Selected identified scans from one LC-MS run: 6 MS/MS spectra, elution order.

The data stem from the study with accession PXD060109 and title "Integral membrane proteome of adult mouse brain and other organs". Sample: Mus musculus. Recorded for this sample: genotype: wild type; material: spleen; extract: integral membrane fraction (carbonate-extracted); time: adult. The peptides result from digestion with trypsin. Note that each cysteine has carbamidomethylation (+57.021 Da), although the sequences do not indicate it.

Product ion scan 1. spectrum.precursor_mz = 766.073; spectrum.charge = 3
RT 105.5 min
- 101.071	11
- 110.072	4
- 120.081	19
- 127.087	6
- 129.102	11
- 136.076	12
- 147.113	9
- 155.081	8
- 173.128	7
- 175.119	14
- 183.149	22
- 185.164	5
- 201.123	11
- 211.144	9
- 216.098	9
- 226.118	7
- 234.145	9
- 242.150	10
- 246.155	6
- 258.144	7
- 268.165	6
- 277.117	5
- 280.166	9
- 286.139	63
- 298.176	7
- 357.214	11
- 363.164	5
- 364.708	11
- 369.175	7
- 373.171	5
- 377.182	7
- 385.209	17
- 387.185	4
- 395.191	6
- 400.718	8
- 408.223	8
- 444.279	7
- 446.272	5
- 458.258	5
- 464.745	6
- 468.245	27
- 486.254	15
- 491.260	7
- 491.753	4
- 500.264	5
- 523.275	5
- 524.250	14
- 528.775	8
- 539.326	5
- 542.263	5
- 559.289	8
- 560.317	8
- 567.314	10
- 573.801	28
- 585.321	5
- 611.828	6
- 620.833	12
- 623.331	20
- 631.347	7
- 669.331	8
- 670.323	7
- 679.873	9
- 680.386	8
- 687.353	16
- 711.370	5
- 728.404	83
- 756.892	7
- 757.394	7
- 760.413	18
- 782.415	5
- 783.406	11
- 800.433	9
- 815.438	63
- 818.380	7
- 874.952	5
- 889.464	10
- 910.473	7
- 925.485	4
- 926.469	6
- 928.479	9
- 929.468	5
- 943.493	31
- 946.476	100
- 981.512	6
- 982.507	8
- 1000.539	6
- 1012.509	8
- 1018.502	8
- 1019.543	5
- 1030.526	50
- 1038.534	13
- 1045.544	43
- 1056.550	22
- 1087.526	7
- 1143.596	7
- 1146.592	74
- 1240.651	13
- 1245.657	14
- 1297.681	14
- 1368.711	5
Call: QPVSFQLQAGPLSQSPANTVAR
Conf.: 99%
Modifications: none | Elemental formula: C100H162N30O32 | Bonds covered: 17 of 21 | From protein: Protein FAM151A (Fam151a, Q8QZW3) | Measured neutral mass: 2295.197 Da
Annotated peaks: 101.071 (a1), 120.081 (imm F), 127.087 (internal-GP-CO), 155.081 (internal-GP), 173.128 (internal-LS-CO), 175.119 (y1), 183.149 (internal-PL-CO), 201.123 (internal-LS), 211.144 (internal-PL), 216.098 (internal-SQ), 226.118 (b2), 242.150 (internal-QL), 246.155 (y2), 268.165 (internal-GPL), 280.166 (internal-PLS-H2O), 298.176 (internal-PLS), 363.164 (internal-SFQ), 364.708 (y7^2), 395.191 (b4-NH3), 408.223 (y8^2), 446.272 (y4), 542.263 (b5-NH3), 559.289 (b5), 560.317 (y5), 611.828 (y12-H2O^2), 620.833 (y12^2), 631.347 (y6), 669.331 (b6-H2O), 670.323 (b6-NH3), 687.353 (b6), 711.370 (y7-NH3), 728.404 (y7), 782.415 (b7-H2O), 783.406 (b7-NH3), 800.433 (b7), 815.438 (y8), 910.473 (b8-H2O), 925.485 (y9-H2O), 926.469 (y9-NH3), 928.479 (b8), 943.493 (y9), 981.512 (b9-H2O), 982.507 (b9-NH3), 1012.509 (y10-H2O), 1030.526 (y10), 1038.534 (b10-H2O), 1056.550 (b10), 1143.596 (y11), 1240.651 (y12), 1297.681 (y13), 1368.711 (y14)

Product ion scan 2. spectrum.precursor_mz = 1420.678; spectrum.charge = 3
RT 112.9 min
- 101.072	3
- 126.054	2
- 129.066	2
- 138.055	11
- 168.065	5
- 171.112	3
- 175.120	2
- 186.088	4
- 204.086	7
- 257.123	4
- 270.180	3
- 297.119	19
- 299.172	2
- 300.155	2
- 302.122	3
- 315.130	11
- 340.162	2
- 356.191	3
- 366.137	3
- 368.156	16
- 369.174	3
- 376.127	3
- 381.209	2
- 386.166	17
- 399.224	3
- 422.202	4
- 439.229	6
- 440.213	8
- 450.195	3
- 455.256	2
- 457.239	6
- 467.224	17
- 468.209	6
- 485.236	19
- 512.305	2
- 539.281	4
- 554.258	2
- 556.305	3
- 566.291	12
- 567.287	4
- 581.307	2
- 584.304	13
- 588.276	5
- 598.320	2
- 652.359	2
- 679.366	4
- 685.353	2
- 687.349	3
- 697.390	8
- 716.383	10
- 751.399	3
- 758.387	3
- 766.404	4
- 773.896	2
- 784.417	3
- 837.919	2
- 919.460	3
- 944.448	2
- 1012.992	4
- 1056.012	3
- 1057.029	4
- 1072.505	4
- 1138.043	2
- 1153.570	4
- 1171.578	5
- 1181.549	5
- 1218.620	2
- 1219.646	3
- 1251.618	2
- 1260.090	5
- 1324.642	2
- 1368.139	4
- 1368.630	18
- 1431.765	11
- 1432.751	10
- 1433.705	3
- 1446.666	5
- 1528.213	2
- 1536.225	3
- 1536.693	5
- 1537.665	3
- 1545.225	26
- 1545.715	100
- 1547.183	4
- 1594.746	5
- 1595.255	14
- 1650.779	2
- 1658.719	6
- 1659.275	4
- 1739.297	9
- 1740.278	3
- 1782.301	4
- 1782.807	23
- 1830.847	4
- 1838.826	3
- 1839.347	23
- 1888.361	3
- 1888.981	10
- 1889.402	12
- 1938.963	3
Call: EGQAVVLSCQVPTGVSEGTSYSWYQDGRPLQESTSSTLR
Conf.: 99%
Modifications: only the fixed ones | Elemental formula: C181H283N51O66S | Bonds covered: 19 of 38 | From protein: Sialoadhesin (Siglec1, Q62230) | Measured neutral mass: 4259.012 Da
Annotated peaks: 101.072 (imm Q), 175.120 (y1), 257.123 (internal-GQA), 270.180 (internal-AVV), 297.119 (b3-H2O), 299.172 (internal-QAV), 315.130 (b3), 356.191 (internal-GQAV), 368.156 (b4-H2O), 376.127 (internal-SCQ), 386.166 (b4), 457.239 (a5), 467.224 (b5-H2O), 468.209 (b5-NH3), 485.236 (b5), 556.305 (a6), 566.291 (b6-H2O), 567.287 (b6-NH3), 584.304 (b6), 679.366 (b7-H2O), 697.390 (b7), 716.383 (y13^2), 751.399 (y7), 766.404 (b8-H2O), 773.896 (y14^2), 784.417 (b8), 837.919 (y15^2), 919.460 (y16^2), 944.448 (b9), 1056.012 (y18^2), 1072.505 (b10), 1153.570 (b11-H2O), 1171.578 (b11), 1218.620 (y11), 1251.618 (b12-NH3), 1260.090 (y22^2), 1368.139 (y24^2), 1431.765 (y13), 1536.225 (y28-H2O^2), 1536.693 (y28-NH3^2), 1545.225 (y28^2), 1594.746 (y29^2), 1595.255 (y29^2+i), 1782.301 (y32^2), 1838.826 (y33^2), 1888.361 (y34^2)

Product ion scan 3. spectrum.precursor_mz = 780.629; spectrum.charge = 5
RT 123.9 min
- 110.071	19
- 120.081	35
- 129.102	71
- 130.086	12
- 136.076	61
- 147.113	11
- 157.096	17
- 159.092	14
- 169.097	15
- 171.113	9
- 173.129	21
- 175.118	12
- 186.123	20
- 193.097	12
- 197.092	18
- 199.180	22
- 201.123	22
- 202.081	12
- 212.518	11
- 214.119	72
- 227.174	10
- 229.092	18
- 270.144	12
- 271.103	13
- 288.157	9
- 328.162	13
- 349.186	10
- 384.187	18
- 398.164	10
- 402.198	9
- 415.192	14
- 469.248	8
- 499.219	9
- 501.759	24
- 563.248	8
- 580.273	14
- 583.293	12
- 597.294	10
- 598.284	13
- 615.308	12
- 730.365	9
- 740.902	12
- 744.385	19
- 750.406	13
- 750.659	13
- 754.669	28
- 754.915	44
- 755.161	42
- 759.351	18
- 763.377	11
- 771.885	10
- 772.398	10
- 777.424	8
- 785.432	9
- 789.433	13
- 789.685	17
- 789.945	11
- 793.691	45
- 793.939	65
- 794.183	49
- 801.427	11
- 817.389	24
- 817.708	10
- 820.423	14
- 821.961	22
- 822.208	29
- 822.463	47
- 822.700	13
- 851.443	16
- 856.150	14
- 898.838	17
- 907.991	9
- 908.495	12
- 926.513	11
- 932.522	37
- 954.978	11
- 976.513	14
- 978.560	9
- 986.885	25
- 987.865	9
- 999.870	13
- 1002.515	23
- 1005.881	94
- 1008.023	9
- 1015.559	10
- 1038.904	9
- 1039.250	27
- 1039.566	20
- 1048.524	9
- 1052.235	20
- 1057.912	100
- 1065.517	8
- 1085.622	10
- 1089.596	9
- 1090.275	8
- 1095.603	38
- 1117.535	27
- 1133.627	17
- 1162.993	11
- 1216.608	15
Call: VNNSSLIGVGYTQTLRPGVKLTLSALVDGKSFNAGGHK
Conf.: 99%
Modifications: none | Elemental formula: C172H284N50O53 | Bonds covered: 23 of 37 | From protein: Non-selective voltage-gated ion channel VDAC2 (Vdac2, Q60930) | Measured neutral mass: 3898.109 Da
Annotated peaks: 110.071 (imm H), 120.081 (imm F), 129.102 (y1-H2O), 130.086 (y1-NH3), 136.076 (imm Y), 147.113 (y1), 157.096 (internal-GV), 171.113 (internal-IG), 173.129 (internal-SL-CO), 186.123 (a2), 197.092 (b2-NH3), 199.180 (internal-LI-CO), 201.123 (internal-SL), 202.081 (internal-NS), 214.119 (b2), 227.174 (internal-LI), 229.092 (internal-NN), 270.144 (internal-SSL-H2O), 288.157 (internal-SSL), 328.162 (b3), 398.164 (b4-NH3), 402.198 (internal-NSSL), 415.192 (b4), 469.248 (y5), 501.759 (y10^2), 583.293 (y6), 597.294 (b6-H2O), 598.284 (b6-NH3), 615.308 (b6), 730.365 (y7), 744.385 (y15^2), 817.389 (y8), 822.463 (y24^3), 851.443 (y17^2), 856.150 (y25^3), 898.838 (y26^3), 907.991 (y18^2), 908.495 (y18^2+i), 932.522 (y27^3), 986.885 (y28^3), 1002.515 (y10), 1005.881 (y29^3), 1038.904 (y30^3), 1057.912 (y31^3), 1089.596 (y22-H2O^2), 1095.603 (y32^3), 1117.535 (y11), 1216.608 (y12)

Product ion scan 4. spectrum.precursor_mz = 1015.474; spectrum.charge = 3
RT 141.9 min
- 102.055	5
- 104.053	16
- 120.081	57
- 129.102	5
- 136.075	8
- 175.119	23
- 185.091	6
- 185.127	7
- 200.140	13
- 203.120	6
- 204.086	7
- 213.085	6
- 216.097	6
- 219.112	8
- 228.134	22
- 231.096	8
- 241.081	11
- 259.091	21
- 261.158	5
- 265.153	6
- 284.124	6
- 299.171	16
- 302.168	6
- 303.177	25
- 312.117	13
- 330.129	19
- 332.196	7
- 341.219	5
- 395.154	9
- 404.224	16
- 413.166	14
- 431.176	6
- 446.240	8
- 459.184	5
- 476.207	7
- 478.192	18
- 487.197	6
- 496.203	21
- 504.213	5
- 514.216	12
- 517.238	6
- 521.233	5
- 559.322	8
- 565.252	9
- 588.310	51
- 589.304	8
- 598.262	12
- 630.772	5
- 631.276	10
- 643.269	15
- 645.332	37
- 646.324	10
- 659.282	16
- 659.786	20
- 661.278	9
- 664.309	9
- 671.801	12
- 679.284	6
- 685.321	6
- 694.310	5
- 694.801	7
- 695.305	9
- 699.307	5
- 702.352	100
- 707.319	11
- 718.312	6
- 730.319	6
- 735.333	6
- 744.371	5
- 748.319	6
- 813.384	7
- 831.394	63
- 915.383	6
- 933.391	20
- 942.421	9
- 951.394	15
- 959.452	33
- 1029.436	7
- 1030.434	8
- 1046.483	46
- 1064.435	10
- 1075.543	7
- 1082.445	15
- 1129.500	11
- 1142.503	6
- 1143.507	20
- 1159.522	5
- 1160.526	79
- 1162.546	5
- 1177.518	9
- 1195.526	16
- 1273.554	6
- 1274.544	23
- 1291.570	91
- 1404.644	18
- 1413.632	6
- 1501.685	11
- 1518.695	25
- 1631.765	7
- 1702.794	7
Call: EEATTFSNAMLFALNIMNSQEGGPSTQR
Conf.: 99%
Modifications: none | Elemental formula: C128H202N36O46S2 | Bonds covered: 20 of 27 | From protein: Ena/VASP-like protein (Evl, P70429) | Measured neutral mass: 3043.400 Da
Annotated peaks: 102.055 (a1), 104.053 (imm M), 120.081 (imm F), 175.119 (y1), 185.091 (internal-PS), 185.127 (internal-AL), 200.140 (internal-LN-CO), 216.097 (internal-SQ), 219.112 (internal-FA), 228.134 (internal-LN), 231.096 (a2), 241.081 (b2-H2O), 259.091 (b2), 261.158 (internal-LF), 299.171 (internal-ALN), 303.177 (y2), 312.117 (b3-H2O), 330.129 (b3), 332.196 (internal-LFA), 341.219 (internal-LNI), 404.224 (y3), 413.166 (b4-H2O), 431.176 (b4), 446.240 (internal-FALN), 459.184 (internal-NSQE), 514.216 (b5-H2O), 588.310 (y5), 645.332 (y6), 661.278 (b6-H2O), 685.321 (y7-NH3), 694.310 (y13-NH3^2), 702.352 (y7), 748.319 (b7-H2O), 813.384 (y8-H2O), 831.394 (y8), 933.391 (b9-H2O), 942.421 (y9-NH3), 951.394 (b9), 959.452 (y9), 1046.483 (y10), 1064.435 (b10-H2O), 1082.445 (b10), 1143.507 (y11-NH3), 1160.526 (y11), 1177.518 (b11-H2O), 1195.526 (b11), 1273.554 (y12-H2O), 1274.544 (y12-NH3), 1291.570 (y12), 1404.644 (y13), 1413.632 (b13), 1518.695 (y14), 1631.765 (y15)

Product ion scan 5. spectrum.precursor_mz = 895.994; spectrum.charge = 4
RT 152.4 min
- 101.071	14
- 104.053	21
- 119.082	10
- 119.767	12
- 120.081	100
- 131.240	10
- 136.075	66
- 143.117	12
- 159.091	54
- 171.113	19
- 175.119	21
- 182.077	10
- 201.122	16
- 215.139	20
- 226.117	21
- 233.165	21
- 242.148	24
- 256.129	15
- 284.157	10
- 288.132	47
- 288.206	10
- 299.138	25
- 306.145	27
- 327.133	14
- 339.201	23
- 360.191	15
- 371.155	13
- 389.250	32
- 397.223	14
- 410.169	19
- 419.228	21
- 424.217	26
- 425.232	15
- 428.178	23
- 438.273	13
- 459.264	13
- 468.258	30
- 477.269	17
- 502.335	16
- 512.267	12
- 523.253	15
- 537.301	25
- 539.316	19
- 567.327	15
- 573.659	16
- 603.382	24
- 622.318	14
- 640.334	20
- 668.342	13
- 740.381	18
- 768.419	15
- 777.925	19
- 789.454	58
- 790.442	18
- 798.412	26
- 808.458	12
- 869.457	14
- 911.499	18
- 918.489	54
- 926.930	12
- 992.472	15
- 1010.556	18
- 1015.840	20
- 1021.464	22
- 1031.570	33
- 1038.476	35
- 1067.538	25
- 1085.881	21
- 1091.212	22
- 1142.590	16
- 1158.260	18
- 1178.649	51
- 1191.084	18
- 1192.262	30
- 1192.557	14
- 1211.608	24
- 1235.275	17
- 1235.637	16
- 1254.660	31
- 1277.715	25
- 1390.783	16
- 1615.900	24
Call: LSDPVDLGVISDWLLLQTPQLVFLEGETITLR
Conf.: 99%
Modifications: none | Elemental formula: C165H266N38O50 | Bonds covered: 16 of 31 | Measured neutral mass: 3579.947 Da
Annotated peaks: 101.071 (imm Q), 120.081 (imm F), 159.091 (imm W), 175.119 (y1), 201.122 (b2), 288.206 (y2), 339.201 (internal-PQL), 389.250 (y3), 438.273 (internal-PQLV), 502.335 (y4), 512.267 (b5), 603.382 (y5), 740.381 (b7), 789.454 (y7), 808.458 (y14^2), 918.489 (y8), 1031.570 (y9), 1178.649 (y10), 1211.608 (b12), 1277.715 (y11), 1390.783 (y12), 1615.900 (y14)

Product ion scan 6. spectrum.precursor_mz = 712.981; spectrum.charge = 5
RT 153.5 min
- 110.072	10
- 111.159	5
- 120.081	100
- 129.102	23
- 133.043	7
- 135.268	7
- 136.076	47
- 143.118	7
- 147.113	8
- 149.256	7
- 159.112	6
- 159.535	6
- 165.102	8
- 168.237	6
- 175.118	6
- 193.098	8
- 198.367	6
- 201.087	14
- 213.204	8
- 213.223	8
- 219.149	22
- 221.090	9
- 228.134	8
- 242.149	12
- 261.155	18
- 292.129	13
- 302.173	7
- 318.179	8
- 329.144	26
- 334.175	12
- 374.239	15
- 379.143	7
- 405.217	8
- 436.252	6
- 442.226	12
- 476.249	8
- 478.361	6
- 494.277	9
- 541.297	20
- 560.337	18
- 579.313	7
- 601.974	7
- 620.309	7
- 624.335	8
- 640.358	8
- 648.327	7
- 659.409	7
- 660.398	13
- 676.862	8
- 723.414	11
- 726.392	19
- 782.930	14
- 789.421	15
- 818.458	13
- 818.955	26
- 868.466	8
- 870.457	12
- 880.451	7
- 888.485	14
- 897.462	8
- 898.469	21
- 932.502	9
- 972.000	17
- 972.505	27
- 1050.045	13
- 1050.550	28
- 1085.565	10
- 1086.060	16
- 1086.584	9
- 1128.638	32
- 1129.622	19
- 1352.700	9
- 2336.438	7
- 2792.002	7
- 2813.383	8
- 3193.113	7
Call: AEQLVVTFVAGYIAGVFCAIVSHPADSVVSVLNK
Conf.: 99%
Modifications: only the fixed ones | Elemental formula: C163H258N40O47S | Bonds covered: 20 of 33 | From protein: Solute carrier family 25 member 3 (Slc25a3, Q8VEM8) | Measured neutral mass: 3559.869 Da
Annotated peaks: 110.072 (imm H), 120.081 (imm F), 129.102 (y1-H2O), 133.043 (imm C(cam)), 136.076 (imm Y), 147.113 (y1), 193.098 (internal-GY-CO), 201.087 (b2), 221.090 (internal-GY), 228.134 (internal-LN), 242.149 (internal-QL), 261.155 (y2), 292.129 (internal-AGY), 318.179 (internal-FVA), 329.144 (b3), 334.175 (internal-GYI), 374.239 (y3), 379.143 (internal-FCA), 442.226 (b4), 541.297 (b5), 560.337 (y5), 624.335 (y12-H2O^2), 640.358 (b6), 659.409 (y6), 676.862 (y13^2), 723.414 (b7-H2O), 726.392 (y14^2), 782.930 (y15^2), 818.458 (y16^2), 870.457 (b8-H2O), 888.485 (b8), 898.469 (y17^2), 972.000 (y18^2), 972.505 (y18^2+i), 1050.045 (y20^2), 1050.550 (y20^2+i), 1085.565 (y21^2), 1086.060 (y21^2+i), 1128.638 (y11), 1352.700 (y13)